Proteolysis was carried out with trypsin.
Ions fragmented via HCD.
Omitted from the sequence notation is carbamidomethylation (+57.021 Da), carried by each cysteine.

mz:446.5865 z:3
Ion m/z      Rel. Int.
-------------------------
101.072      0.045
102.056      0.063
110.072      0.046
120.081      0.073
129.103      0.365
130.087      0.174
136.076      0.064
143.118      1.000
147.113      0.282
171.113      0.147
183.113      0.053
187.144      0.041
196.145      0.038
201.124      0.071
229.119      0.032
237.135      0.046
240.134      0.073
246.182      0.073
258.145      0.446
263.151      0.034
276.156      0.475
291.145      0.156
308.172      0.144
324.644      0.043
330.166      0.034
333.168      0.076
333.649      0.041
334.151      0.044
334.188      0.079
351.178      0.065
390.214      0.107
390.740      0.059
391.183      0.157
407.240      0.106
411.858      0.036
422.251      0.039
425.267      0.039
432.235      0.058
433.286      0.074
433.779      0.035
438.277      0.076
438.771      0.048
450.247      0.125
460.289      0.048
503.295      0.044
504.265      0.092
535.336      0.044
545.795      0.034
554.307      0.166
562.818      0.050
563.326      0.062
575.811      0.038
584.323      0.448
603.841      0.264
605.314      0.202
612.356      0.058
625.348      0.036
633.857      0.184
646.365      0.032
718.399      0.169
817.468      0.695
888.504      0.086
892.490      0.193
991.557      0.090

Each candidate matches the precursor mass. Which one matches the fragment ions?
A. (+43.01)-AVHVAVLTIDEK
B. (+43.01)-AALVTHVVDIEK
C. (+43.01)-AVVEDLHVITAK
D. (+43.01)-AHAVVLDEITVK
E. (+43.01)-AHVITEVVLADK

Option A: (+43.01)-AVHVAVLTIDEK. How many b and y ions match? 12 for A, 4 for B, 3 for C, 4 for D and 5 for E.

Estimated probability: 0.99
Marked peaks: 102.056 is imm E; 110.072 is imm H; 129.103 is y1-H2O; 130.087 is y1-NH3; 143.118 is internal VA-CO; 147.113 is y1; 171.113 is internal VA; 201.124 is internal ID-CO; 229.119 is internal ID; 237.135 is internal VH; 258.145 is y2-H2O; 276.156 is y2; 308.172 is internal HVA; 330.166 is internal TID; 333.168 is b3-H2O; 351.178 is b3; 391.183 is y3; 407.240 is internal VHVA; 422.251 is a4; 432.235 is b4-H2O; 450.247 is b4; 504.265 is y4; 554.307 is y10-NH3++; 562.818 is y10++; 603.841 is y11-NH3++; 605.314 is y5; 612.356 is y11++; 718.399 is y6; 817.468 is y7; 888.504 is y8